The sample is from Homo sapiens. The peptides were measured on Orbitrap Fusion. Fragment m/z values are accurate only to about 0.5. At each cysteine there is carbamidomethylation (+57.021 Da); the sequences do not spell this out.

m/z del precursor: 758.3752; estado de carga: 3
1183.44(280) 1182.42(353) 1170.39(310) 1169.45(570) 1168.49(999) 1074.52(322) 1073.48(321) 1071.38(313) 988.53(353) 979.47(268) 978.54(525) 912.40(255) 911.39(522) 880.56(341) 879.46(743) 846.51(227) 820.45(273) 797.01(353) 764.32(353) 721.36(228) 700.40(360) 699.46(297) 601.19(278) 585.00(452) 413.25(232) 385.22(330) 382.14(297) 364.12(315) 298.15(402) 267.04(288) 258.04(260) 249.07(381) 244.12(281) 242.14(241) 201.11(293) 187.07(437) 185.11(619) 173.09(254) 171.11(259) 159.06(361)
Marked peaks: nothing assigned
Best hit: unknown